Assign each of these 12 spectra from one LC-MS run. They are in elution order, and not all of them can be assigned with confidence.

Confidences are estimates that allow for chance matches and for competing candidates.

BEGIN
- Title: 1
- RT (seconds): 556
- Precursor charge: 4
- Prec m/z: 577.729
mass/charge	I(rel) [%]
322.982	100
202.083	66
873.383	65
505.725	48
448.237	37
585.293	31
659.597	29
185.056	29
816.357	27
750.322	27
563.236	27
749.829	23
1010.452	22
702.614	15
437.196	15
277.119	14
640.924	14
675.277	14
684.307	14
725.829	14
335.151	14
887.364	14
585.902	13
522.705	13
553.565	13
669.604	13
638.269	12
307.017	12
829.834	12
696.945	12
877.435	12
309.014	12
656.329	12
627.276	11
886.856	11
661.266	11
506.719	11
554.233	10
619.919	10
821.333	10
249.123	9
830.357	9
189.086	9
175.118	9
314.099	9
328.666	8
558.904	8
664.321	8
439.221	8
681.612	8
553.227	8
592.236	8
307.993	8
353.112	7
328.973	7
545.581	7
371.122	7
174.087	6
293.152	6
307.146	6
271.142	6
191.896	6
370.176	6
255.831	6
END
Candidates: {"SNEGM(ox)NC(cam)MNKDHGC(cam)AHIC(cam)R as its M+1 isotope": "very likely"}
Fragment ions: b_2 at 202.08, y_7 at 873.38, y_8++ at 505.73, y_3 at 448.24, y_4 at 585.29, y_16+++ at 659.60, b_2-NH3 at 185.06, y_6 at 816.36, y_9++ at 563.24, y_12++ at 749.83, y_8 at 1010.45, y_17+++ at 702.61, y_7++ at 437.20, y_11++ at 684.31, y_2 at 335.15, y_14++ isotope at 887.36, y_13+++ at 553.57, y_13++ at 829.83, y_5 at 656.33, y_10++ at 627.28, y_14++ at 886.86, y_9-H2O++ at 554.23, y_13-NH3++ at 821.33, y_1 at 175.12, b_3-NH3 at 314.10, y_5++ at 328.67, b_4-NH3 at 371.12, a_2 at 174.09, y_4++ at 293.15

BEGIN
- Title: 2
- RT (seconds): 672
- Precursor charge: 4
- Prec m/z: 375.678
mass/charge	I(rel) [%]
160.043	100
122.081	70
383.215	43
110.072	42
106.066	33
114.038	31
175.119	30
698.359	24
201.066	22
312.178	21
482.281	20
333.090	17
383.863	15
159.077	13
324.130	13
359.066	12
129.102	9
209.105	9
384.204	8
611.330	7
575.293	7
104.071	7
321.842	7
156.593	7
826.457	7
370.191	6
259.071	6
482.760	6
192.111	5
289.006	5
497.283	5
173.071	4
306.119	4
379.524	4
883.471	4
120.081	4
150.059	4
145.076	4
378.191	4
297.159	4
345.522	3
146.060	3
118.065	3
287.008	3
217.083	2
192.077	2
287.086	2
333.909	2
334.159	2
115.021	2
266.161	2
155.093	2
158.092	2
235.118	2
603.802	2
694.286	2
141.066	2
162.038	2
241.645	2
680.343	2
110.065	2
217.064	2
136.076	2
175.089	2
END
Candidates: no peptide assigned

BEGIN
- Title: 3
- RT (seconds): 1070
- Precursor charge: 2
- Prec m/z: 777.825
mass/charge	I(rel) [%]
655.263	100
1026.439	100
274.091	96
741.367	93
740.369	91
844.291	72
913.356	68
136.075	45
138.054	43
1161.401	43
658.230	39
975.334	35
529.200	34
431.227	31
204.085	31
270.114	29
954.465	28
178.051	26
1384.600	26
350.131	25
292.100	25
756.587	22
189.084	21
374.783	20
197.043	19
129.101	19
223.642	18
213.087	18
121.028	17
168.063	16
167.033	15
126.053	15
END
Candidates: {"DGPC(cam)VINGSPC(cam)QHGG": "very likely"}
Fragment ions: y_6 at 655.26, y_10 at 1026.44, y_9 at 913.36, b_5 at 529.20, y_3 at 270.11

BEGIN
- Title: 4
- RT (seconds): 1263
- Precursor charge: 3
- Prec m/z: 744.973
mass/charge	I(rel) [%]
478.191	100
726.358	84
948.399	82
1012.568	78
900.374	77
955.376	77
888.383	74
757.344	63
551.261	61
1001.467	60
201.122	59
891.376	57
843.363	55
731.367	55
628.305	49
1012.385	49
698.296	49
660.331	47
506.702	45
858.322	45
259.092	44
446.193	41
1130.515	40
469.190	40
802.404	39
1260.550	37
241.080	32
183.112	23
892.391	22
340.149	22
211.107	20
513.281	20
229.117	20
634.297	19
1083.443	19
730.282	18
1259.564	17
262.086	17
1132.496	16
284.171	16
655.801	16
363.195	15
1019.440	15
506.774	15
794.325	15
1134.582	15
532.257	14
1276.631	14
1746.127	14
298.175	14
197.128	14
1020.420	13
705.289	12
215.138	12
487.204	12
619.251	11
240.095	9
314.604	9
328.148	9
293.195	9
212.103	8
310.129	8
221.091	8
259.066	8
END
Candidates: {"KED(-h2o)SC(cam)QLGYSAGPC(cam)M(ox)GMTSR": "likely", "KE(-h2o)DSC(cam)QLGYSAGPC(cam)M(ox)GMTSR": "long shot", "KEDS(-h2o)C(cam)QLGYSAGPC(cam)M(ox)GMTSR": "long shot"}
These differ only in where the modification sits.
Fragment ions (best match): y_8++ at 478.19, y_9-CH4SO at 948.40, b_8 at 900.37, y_8 at 955.38, y_5 at 551.26, y_8-CH4SO at 891.38, b_7 at 843.36, y_9 at 1012.39, y_6 at 698.30, y_9++ at 506.70, y_7 at 858.32, y_8-CH4SO++ at 446.19, y_8-H2O++ at 469.19, b_12-H2O at 1260.55, y_6-CH4SO at 634.30, y_10 at 1083.44, b_6 at 730.28, y_3 at 363.20, y_10-CH4SO at 1019.44, y_7-CH4SO at 794.33

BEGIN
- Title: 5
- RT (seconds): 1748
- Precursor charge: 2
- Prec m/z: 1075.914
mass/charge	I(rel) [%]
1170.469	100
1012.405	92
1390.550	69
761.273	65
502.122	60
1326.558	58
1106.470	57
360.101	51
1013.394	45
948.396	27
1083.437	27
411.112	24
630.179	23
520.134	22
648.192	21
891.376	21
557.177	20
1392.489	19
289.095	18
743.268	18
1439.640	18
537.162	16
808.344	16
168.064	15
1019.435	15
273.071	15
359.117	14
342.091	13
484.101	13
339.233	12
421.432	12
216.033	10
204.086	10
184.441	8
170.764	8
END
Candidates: {"(fo)-EDSC(cam)QLGYSAGPC(cam)M(ox)GMTSR": "long shot", "(fo)-EDSC(cam)QLGYSAGPC(cam)MGM(ox)TSR": "long shot"}
These differ only in where the modification sits.
Fragment ions (best match): y_11 at 1170.47, y_9 at 1012.41, y_13 at 1390.55, b_6 at 761.27, b_4-H2O at 502.12, y_13-CH4SO at 1326.56, y_11-CH4SO at 1106.47, b_3 at 360.10, y_9-CH4SO at 948.40, y_10 at 1083.44, b_5-H2O at 630.18, b_4 at 520.13, b_5 at 648.19, y_8-CH4SO at 891.38, internal C(cam)Q at 289.10, b_6-H2O at 743.27, y_14-CH4SO at 1439.64, y_10-CH4SO at 1019.44, b_2 at 273.07, b_3-H2O at 342.09

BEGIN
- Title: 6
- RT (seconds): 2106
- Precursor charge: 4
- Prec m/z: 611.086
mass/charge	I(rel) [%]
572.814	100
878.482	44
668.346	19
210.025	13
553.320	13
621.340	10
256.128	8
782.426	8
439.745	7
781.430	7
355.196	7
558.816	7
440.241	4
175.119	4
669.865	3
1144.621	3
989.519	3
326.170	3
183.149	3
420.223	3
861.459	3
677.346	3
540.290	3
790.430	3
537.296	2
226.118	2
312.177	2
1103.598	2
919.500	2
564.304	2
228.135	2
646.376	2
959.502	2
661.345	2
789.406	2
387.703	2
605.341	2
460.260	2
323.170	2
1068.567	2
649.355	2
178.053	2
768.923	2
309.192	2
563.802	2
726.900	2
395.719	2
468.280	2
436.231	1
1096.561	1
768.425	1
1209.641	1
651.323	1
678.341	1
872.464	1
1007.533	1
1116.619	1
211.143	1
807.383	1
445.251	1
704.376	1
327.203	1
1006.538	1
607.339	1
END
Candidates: {"(fo)-NLVLHSARPGAPPPQPLDLQHR": "very likely"}
Fragment ions: b_11++ at 572.81, y_7 at 878.48, y_5 at 668.35, y_4 at 553.32, b_12++ at 621.34, b_2 at 256.13, b_15++ at 782.43, y_7++ at 439.75, y_6 at 781.43, b_3 at 355.20, y_3 at 440.24, y_1 at 175.12, b_13++ at 669.87, b_11 at 1144.62, y_8-NH3 at 989.52, internal PLD at 326.17, internal PL-CO at 183.15, internal PPPQ at 420.22, y_7-NH3 at 861.46, b_10++ at 537.30, internal PQ at 226.12, y_2 at 312.18, y_9 at 1103.60, b_8 at 919.50, b_11-NH3++ at 564.30, a_2 at 228.14, b_5 at 605.34, b_8++ at 460.26, internal PPQ at 323.17, y_11++ at 649.36, b_11-H2O++ at 563.80, b_4 at 468.28, y_5-NH3 at 651.32, y_8 isotope at 1007.53, a_11 at 1116.62, internal PL at 211.14, y_13-H2O++ at 704.38, a_3 at 327.20, y_8 at 1006.54

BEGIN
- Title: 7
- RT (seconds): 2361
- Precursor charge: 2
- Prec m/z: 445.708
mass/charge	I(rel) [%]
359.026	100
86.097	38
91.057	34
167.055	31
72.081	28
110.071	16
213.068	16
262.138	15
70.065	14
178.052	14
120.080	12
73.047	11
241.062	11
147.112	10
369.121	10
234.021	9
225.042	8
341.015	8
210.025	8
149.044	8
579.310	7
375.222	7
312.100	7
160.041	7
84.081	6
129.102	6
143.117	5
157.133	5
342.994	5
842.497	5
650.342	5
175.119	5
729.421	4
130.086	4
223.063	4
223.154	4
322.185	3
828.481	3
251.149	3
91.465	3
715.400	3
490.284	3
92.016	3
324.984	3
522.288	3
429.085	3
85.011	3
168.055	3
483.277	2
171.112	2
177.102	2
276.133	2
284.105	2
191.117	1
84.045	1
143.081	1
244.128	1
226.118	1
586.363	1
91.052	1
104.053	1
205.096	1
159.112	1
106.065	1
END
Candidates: {"C(pyrocam)PAGFIDK": "likely"}
Fragment ions: imm. L/I at 86.10, a_2 at 213.07, y_2 at 262.14, imm. P at 70.07, imm. F at 120.08, b_2 at 241.06, y_1 at 147.11, b_4 at 369.12, y_5 at 579.31, y_3 at 375.22, b_3 at 312.10, imm. K-NH3 at 84.08, y_1-H2O at 129.10, y_6 at 650.34, y_1-NH3 at 130.09, y_4 at 522.29, internal AGF at 276.13, a_3 at 284.11, y_2-H2O at 244.13, internal PAG at 226.12

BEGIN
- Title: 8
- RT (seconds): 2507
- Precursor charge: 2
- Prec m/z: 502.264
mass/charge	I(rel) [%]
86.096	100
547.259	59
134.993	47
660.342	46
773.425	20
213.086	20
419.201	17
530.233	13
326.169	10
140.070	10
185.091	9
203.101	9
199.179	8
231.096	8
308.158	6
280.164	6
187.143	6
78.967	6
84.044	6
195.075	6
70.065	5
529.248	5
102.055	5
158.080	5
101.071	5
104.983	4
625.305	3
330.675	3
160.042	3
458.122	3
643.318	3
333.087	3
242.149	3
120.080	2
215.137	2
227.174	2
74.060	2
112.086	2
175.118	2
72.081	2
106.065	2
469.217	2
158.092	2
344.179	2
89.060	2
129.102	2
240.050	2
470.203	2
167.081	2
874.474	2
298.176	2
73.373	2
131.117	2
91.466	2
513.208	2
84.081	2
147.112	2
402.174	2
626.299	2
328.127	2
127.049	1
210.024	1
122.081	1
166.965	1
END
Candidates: {"ETLLQD(-h2o)FR": "very likely"}
Fragment ions: imm. L/I at 86.10, y_4 at 547.26, y_5 at 660.34, y_6 at 773.43, b_2-H2O at 213.09, y_3 at 419.20, y_4-NH3 at 530.23, b_3-H2O at 326.17, a_2 at 203.10, internal LL-CO at 199.18, b_2 at 231.10, internal TL-CO at 187.14, imm. E-H2O at 84.04, y_4-H2O at 529.25, a_1 at 102.06, imm. Q at 101.07, y_5++ at 330.68, y_5-NH3 at 643.32, internal LQ at 242.15, imm. F at 120.08, internal TL at 215.14, internal LL at 227.17, imm. T at 74.06, imm. R-NH3 at 112.09, y_1 at 175.12, y_1-NH3 at 158.09, b_3 at 344.18, y_7 at 874.47, y_3-NH3 at 402.17

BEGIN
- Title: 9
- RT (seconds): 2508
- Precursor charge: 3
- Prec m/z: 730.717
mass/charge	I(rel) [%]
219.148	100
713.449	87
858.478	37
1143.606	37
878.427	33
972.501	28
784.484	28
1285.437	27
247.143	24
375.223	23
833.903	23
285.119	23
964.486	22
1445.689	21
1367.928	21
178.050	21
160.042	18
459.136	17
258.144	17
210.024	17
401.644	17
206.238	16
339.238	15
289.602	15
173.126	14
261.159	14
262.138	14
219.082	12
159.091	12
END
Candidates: {"VFSNGADLSGVTEEAPLKLS(fo)K": "toss-up"}
Fragment ions: a_2 at 219.15, y_6 at 713.45, y_10 at 1143.61, y_19++ at 972.50, y_7 at 784.48, b_2 at 247.14, y_3 at 375.22, internal LSG at 258.14, internal PLK at 339.24, y_2 at 262.14

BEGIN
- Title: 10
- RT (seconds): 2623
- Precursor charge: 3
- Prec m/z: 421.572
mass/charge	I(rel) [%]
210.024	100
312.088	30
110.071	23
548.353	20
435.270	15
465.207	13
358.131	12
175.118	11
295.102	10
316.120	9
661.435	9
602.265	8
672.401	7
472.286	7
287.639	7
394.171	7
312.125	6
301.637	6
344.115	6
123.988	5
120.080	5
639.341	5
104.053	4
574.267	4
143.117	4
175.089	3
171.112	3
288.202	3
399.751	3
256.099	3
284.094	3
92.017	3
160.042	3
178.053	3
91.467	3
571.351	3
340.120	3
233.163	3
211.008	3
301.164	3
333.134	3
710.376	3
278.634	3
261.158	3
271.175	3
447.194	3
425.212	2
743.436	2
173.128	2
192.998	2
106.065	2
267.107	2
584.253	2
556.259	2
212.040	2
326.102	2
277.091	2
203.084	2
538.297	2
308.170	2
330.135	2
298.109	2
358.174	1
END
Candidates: {"(fo)-EHVAHLLFLR": "very likely"}
Fragment ions: imm. H at 110.07, y_4 at 548.35, y_3 at 435.27, b_4 at 465.21, y_1 at 175.12, b_2 at 295.10, y_5 at 661.44, b_5 at 602.27, b_3 at 394.17, b_5++ at 301.64, imm. F at 120.08, a_5 at 574.27, y_2 at 288.20, y_6++ at 399.75, y_2-NH3 at 271.18, b_4-H2O at 447.19, a_2 at 267.11, b_5-H2O at 584.25, b_2-H2O at 277.09, internal HVA at 308.17, b_6++ at 358.17

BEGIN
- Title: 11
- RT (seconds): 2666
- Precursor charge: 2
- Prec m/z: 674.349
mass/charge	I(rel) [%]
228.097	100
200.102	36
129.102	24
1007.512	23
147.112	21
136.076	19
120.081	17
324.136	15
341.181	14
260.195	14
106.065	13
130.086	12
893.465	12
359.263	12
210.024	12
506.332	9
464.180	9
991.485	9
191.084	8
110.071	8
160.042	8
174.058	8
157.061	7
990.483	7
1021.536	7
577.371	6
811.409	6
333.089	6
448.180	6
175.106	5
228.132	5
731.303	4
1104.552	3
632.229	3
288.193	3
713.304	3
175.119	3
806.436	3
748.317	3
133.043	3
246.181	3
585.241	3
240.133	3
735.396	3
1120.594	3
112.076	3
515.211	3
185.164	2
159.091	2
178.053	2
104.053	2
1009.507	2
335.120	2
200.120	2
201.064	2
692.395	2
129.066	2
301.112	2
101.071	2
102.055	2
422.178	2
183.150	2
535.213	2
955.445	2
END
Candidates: {"(fo)-AGALNSNDAFVLK": "very likely"}
Fragment ions: b_3 at 228.10, a_3 at 200.10, y_1-H2O at 129.10, y_9 at 1007.51, y_1 at 147.11, imm. F at 120.08, b_4 at 341.18, y_2 at 260.20, y_1-NH3 at 130.09, y_8 at 893.47, y_3 at 359.26, y_4 at 506.33, y_9-NH3 isotope at 991.49, b_2 at 157.06, y_9-NH3 at 990.48, y_5 at 577.37, internal NDAF at 448.18, internal LN at 228.13, y_7 at 806.44, y_10 at 1120.59, y_6 at 692.40, a_2 at 129.07, internal NDA at 301.11

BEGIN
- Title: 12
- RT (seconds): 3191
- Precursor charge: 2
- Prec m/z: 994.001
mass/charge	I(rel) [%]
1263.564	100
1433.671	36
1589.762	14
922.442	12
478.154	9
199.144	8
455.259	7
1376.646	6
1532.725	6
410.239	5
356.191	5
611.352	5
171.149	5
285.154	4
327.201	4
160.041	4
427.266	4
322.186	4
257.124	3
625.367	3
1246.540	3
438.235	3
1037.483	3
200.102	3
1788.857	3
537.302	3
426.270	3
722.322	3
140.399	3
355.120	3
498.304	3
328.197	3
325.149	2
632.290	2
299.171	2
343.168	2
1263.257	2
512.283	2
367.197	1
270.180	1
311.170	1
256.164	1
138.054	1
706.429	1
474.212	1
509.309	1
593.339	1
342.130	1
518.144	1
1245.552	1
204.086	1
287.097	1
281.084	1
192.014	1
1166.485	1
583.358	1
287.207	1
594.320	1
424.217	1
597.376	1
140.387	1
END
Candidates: {"VVAQGVGIPEDSIFTMAD(-h2o)R": "very likely"}
Fragment ions: y_11 at 1263.56, y_13 at 1433.67, y_15 at 1589.76, y_8 at 922.44, b_2 at 199.14, b_5 at 455.26, y_12 at 1376.65, y_14 at 1532.73, internal VAQG at 356.19, b_7 at 611.35, a_2 at 171.15, internal QGV at 285.15, internal GVGI at 327.20, a_5 at 427.27, internal AQG at 257.12, y_11-NH3 at 1246.54, b_5-NH3 at 438.24, y_9 at 1037.48, internal AQ at 200.10, y_17 at 1788.86, b_6-NH3 at 537.30, y_6 at 722.32, y_11++ at 632.29, internal VAQ at 299.17, y_3 at 343.17, b_3 at 270.18, b_8-H2O at 706.43, y_4 at 474.21, b_7-H2O at 593.34, internal PED at 342.13, y_11-H2O at 1245.55, a_7 at 583.36, b_7-NH3 at 594.32

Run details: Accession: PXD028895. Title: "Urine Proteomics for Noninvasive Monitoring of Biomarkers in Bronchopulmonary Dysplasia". Species sampled: Homo sapiens. Conditions of this sample: material: urine; time: within 72 hours of birth; extract: MStern Blotting tryptic digest. Digestion of the proteins employed trypsin. Acquired on Q Exactive with HCD.